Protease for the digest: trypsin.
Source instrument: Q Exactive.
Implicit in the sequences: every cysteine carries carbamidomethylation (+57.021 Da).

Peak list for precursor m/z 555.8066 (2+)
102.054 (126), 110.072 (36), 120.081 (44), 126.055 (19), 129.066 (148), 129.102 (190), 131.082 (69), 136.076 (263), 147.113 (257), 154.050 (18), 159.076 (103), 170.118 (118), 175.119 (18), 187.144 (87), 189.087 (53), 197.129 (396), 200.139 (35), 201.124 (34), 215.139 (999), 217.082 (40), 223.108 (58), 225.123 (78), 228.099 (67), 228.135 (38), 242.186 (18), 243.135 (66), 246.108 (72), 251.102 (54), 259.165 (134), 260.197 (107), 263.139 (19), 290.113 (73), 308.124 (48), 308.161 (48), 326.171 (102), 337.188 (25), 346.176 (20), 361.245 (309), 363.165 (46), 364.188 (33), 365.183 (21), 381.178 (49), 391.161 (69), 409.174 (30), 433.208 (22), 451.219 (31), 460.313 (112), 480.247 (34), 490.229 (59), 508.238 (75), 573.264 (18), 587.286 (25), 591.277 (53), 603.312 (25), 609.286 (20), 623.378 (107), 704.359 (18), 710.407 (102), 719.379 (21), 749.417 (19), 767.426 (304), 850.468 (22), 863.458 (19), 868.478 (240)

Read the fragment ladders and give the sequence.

The 2+ precursor at m/z 555.8066 corresponds to a neutral mass of 1109.599 Da.

Starting from water plus a proton (19.018), the y series reads from the C-terminus:
y1 147.113: +128.095 = K
y2 260.197: +113.084 = L/I
y3 361.245: +101.048 = T
y4 460.313: +99.068 = V
y5 623.378: +163.065 = Y
y6 710.407: +87.029 = S
y7 767.426: +57.019 = G
y8 868.478: +101.052 = T
From: last y ion; to: whole peptide (MH+); difference: 242.13 = tentatively E + L/I, or K + N, order unknown

That gives [242.13]TGSYVTLK; these steps do not settle the rest. Each L may be isoleucine.

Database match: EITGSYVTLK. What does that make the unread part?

EI weighs 242.127, for the gap of 242.13.
Calculated mass 1109.597 Da; observed 1109.599 Da.

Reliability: very high
Fragment ions: a2 (215.139) | y3 (361.245) | y7 (767.426) | immonium Y (136.076) | y1 (147.113) | y8 (868.478) | y1-H2O (129.102) | a1 (102.054) | y4 (460.313) | y5 (623.378) | y2 (260.197) | int(TG) (159.076) | b3-H2O (326.171) | y6 (710.407) | b2-H2O (225.123) | int(GSY-H2O) (290.113) | int(TGS) (246.108) | int(TG-CO) (131.082) | int(TGS-H2O) (228.099) | b2 (243.135) | int(SY-CO) (223.108) | int(SY) (251.102) | int(GSY) (308.124) | int(VT) (201.124) | int(YVT) (364.188) | int(SYVT) (451.219) | int(TGSY) (409.174) | y8-H2O (850.468) | int(YVT-H2O) (346.176) | y7-H2O (749.417) | int(YV) (263.139) | y2-H2O (242.186)